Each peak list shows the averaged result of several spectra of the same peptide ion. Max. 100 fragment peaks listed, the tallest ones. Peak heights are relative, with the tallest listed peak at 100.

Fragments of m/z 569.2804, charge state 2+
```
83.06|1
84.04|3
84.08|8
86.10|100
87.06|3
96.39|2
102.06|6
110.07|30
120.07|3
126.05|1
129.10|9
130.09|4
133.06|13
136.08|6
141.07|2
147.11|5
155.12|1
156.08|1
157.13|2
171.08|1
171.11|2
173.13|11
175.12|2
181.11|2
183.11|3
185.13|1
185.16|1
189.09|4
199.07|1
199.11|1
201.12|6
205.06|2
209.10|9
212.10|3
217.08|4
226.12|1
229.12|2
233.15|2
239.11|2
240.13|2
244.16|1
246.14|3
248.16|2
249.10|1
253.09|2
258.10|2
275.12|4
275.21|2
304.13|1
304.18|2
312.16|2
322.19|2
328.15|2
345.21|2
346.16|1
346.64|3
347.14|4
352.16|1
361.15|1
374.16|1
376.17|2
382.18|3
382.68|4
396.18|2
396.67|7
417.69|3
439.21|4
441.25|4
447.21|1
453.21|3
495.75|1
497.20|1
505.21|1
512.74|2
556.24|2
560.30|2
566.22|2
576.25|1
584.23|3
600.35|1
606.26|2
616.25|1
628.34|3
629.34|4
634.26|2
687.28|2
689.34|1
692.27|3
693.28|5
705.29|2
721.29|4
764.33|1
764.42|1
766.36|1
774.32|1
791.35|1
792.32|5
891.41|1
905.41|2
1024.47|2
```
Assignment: ISEETHHALT
Confidence: 99%
Modifications: none | Molecular formula: C48H76N14O18 | Calculated monoisotopic mass: 1136.5462 Da | Matched intensity: 55% | Backbone bonds with an ion: 6 of 9 | Protein match: Universal stress protein A (uspA, P0AED0) | Residues: 62-71 | Residues the ladder does not order: E3-H6
Ion assignments: 84.04 = immonium E-H2O, 86.10 = immonium L/I, 102.06 = y1-H2O, 110.07 = immonium H, 120.07 = y1, 157.13 = int(AL-CO), 173.13 = a2, 181.11 = int(HA-CO), 183.11 = b2-H2O, 185.13 = int(AL), 189.09 = int(SE-CO), 199.07 = int(SE-H2O), 201.12 = b2, 209.10 = int(HA), 217.08 = int(SE), 233.15 = y2, 239.11 = int(TH), 275.12 = int(HH), 312.16 = b3-H2O, 322.19 = int(HAL), 346.16 = int(HHA), 376.17 = int(THH), 417.69 = b7 2+, 441.25 = y4, 447.21 = int(THHA), 453.21 = b8 2+, 497.20 = int(EETH), 505.21 = int(ETHH), 512.74 = y9 2+, 905.41 = b8, 1024.47 = y9

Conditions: Biological source: Escherichia coli. Fragment ions were generated by HCD.